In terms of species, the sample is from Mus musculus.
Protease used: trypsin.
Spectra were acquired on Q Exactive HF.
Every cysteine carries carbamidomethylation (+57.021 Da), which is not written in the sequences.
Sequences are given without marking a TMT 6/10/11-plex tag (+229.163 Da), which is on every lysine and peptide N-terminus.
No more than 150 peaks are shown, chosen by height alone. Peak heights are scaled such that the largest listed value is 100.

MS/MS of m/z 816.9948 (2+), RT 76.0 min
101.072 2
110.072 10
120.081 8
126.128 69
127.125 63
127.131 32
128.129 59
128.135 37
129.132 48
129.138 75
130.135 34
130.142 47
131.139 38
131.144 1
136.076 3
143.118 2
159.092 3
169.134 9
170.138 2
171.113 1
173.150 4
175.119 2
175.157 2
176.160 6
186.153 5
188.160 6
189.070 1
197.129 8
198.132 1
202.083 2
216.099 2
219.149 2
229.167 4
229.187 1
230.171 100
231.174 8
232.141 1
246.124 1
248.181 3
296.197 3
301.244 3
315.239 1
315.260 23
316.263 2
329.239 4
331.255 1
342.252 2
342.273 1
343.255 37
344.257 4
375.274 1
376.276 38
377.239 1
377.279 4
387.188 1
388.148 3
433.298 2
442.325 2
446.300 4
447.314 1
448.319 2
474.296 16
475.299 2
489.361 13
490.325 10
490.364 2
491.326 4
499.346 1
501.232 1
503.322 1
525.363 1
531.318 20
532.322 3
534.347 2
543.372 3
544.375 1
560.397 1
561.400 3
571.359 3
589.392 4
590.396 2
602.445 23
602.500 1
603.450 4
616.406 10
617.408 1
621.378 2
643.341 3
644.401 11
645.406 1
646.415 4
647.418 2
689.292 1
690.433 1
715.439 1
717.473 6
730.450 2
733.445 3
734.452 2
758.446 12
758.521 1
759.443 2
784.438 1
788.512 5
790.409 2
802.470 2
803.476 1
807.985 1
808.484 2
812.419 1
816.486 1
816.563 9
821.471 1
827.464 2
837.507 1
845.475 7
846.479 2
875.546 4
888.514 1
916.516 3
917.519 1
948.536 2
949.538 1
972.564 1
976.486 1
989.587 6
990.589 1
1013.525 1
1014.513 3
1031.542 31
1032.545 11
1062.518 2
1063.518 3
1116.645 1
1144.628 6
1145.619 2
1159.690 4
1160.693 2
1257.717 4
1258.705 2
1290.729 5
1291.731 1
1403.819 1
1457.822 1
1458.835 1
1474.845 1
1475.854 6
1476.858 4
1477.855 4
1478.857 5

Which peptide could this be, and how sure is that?
LMGLNSADLLK
Posterior probability: 99%

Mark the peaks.
y1	376.276
y2	489.361
y3	602.445
y4	717.473
y5	788.512
y6	875.546
y7	989.587
y9	1159.690
y10	1290.729
b1	343.255
b2	474.296
b3	531.318
b4	644.401
b5	758.446
b6	845.475
b7	916.516
b8	1031.542
b9	1144.628
b10	1257.717
y7-NH3	972.564
b6-H2O	827.464
b8-H2O	1013.525
b8-NH3	1014.513
a1	315.260
a2	446.300
a3	503.322
a4	616.406
a5	730.450
a7	888.514
precursor-H2O++	807.985
precursor-NH3++	808.484
internal GL-CO	143.118
internal GL	171.113
internal MG	189.070
internal NS	202.083
internal SADL	387.188
internal NSAD	388.148
cleaved tag	230.171
reporter	126.128
reporter	127.125
reporter	127.131
reporter	128.129
reporter	128.135
reporter	129.132
reporter	129.138
reporter	130.135
reporter	130.142
reporter	131.139
reporter	131.144
cleaved tag M+1	231.174
a1 M+1	316.263
b1 M+1	344.257
y1 M+1	377.279
b2 M+1	475.299
y2 M+1	490.364
b3 M+1	532.322
y3 M+1	603.450
a4 M+1	617.408
b4 M+1	645.406
b5 M+1	759.443
b6 M+1	846.479
b7 M+1	917.519
y7 M+1	990.589
b8 M+1	1032.545
y9 M+1	1160.693
y10 M+1	1291.731

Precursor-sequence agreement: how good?
The m/z should be 816.9916 in theory, so the error is +3.9 ppm.

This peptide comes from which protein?
Myosin-6 (Myh6, Q02566), residues 388 to 398 (other genes whose proteins hold it: 1).